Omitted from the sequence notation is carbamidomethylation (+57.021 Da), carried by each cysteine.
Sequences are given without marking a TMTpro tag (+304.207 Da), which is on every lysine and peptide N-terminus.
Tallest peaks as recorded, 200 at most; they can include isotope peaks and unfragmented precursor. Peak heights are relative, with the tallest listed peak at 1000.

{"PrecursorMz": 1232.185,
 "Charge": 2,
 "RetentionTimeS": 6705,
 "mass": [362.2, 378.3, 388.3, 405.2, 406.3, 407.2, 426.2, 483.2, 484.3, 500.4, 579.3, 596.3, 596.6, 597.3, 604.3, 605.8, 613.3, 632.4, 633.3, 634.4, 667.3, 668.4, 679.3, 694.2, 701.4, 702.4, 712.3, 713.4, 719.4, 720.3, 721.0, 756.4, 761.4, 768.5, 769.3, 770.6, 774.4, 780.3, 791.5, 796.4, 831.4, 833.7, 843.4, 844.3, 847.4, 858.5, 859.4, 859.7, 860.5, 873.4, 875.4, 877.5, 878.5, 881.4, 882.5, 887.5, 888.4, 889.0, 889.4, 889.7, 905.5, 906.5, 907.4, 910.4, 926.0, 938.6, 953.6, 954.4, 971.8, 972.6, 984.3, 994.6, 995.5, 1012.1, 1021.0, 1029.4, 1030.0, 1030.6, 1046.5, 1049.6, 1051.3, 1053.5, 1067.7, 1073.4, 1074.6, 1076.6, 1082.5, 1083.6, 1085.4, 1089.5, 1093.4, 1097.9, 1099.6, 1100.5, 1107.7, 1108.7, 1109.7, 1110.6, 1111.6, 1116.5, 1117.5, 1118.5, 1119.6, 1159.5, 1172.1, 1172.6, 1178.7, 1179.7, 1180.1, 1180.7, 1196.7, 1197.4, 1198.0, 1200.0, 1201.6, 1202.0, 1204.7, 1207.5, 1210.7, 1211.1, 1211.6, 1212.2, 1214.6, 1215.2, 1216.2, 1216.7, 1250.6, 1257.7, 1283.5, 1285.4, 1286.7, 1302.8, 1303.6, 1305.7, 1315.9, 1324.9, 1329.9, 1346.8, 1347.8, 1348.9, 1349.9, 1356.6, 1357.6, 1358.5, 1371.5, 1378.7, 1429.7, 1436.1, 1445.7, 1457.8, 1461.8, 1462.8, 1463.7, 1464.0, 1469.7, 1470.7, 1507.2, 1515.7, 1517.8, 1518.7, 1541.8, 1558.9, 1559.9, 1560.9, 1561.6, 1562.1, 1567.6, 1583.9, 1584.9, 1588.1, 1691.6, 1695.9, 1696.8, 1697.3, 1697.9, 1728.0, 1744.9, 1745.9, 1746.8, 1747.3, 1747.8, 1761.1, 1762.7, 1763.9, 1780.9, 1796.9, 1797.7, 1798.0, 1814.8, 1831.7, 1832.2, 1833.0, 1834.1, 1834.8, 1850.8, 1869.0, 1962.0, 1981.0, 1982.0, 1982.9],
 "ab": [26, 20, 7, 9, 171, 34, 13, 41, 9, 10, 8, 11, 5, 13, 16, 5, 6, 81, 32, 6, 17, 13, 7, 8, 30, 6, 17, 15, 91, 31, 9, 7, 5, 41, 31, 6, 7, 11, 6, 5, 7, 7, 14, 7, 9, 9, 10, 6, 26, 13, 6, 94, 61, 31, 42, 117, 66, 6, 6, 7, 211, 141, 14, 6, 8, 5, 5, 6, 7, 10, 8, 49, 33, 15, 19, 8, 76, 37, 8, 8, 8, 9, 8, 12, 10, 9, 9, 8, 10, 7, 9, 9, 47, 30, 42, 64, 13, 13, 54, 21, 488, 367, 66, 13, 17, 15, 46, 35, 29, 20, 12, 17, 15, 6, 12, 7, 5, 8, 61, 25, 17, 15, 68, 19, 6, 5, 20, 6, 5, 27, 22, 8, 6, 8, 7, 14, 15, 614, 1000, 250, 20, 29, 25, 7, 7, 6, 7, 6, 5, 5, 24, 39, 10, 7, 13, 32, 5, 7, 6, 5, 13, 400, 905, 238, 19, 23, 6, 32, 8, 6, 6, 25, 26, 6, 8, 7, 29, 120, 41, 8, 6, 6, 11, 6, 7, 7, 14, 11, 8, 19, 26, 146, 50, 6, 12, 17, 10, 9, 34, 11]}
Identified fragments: 483.2 y5, 768.5 y8, 881.4 y9, 994.6 y10, 1107.7 y11, 1178.7 y12, 1346.8 y14, 1461.8 y15, 1558.9 y16, 1744.9 y17, 406.3 b1, 632.4 b3, 719.4 b4, 905.5 b5, 1117.5 b7, 1214.6 b8, 1356.6 b10, 1695.9 b13, 701.4 b4-H2O, 887.5 b5-H2O, 1099.6 b7-H2O, 877.5 a5, 407.2 b1 M+1, 484.3 y5 M+1, 633.3 b3 M+1, 702.4 b4-H2O M+1, 720.3 b4 M+1, 906.5 b5 M+1, 995.5 y10 M+1, 1100.5 b7-H2O M+1, 1118.5 b7 M+1, 1179.7 y12 M+1, 1357.6 b10 M+1, 1696.8 b13 M+1
Likeliest peptide: TPESWPDPAALLLTALGPGPR
Confidence: very strong, 99%
Mods: only the fixed ones
Formula: C107[13C]7H180N26[15N]2O32
Theoretical neutral mass: 2462.3494 Da
Explained intensity: 42%
Backbone bonds with an ion: 13 of 20
Protein: FHA domain-containing protein (KY5_3135, A0A291Q9K2)
Protein positions: 440-460
Organism: Streptomyces formicae
Neutral mass: 2462.355 Da
Residues the ladder does not order: P2-E3, T14-L16, G17-R21

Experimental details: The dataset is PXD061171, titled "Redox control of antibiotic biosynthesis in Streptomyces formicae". Source species: Streptomyces formicae. Experimental condition: material: whole-cell biomass; medium: SFM agar; time: 5 days growth. The proteins underwent trypsin digestion. Acquired on Orbitrap Eclipse with CID. The fragment scans are low resolution (about ±0.5 m/z).